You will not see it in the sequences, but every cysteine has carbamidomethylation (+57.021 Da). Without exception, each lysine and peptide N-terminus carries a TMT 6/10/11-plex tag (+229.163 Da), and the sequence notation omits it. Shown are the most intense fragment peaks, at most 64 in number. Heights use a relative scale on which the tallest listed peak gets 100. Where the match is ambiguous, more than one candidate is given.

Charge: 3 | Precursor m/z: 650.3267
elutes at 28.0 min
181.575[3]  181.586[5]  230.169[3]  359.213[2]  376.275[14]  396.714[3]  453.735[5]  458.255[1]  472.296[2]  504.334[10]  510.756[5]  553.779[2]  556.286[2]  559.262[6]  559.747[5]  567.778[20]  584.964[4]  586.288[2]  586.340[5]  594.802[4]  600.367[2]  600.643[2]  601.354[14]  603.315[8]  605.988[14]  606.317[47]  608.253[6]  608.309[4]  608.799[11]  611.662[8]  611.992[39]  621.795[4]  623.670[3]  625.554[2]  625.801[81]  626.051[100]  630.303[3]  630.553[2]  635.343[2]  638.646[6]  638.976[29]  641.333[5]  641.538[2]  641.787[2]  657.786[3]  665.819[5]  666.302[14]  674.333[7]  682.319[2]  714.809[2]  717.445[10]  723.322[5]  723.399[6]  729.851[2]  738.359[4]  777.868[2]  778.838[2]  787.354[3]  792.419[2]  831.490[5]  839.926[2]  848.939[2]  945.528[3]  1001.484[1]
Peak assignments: y1 +K at 376.275 | y2 +Q at 504.334 | y4 +VN at 717.445 | y5 +N at 831.490 | y6 +N at 945.528 | y9^2 +HS(ph)N at 682.319 | b1 +E at 359.213 | b2 +I at 472.296 | b3 +N at 586.340 | b4 +H at 723.399 | b7^2 +S(ph)NN at 559.747 | b9^2 +NV at 666.302 | b10^2 +N at 723.322 | b11^2 +Q at 787.354 | y3-18 at 600.367 | y3-17 at 601.354 | b5-98 at 792.419 | b5-98^2 at 396.714 | b6-98^2 at 453.735 | b7-98^2 at 510.756 | b8-98^2 at 567.778 | b8-17^2 at 608.253 | b9-17^2 at 657.786 | b10-98^2 at 674.333 | b10-17^2 at 714.809 | b11-98^2 at 738.359 | b11-17^2 at 778.838 | cleaved tag at 230.169
Best hit: EINHS(ph)NNNVNQK (0.99)
Modifications: phosphorylation on S5
Chemical formula: C72[13C]8H132N23[15N]2O29P
Matched intensity: 28%
Protein: Basal complex transmembrane protein 2 (PF3D7_0704100, C0H4K4)

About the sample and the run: The sample originates from Plasmodium falciparum 3D7. The sample: strain: 3D7 DiCre PP7-HA:loxP; material: schizonts (saponin-lysed parasite pellet); medium: RPMI 1640 with Albumax II in human erythrocytes; extract: SMOAC phosphopeptide enrichment, basic reversed-phase fractionation; tmt channels: vehicle (DMSO) vs rapamycin-induced PP7 disruption, 5 each; fraction: fraction 4. Proteins were digested with trypsin. The instrument in this experiment was Orbitrap Eclipse; ions were fragmented by CID.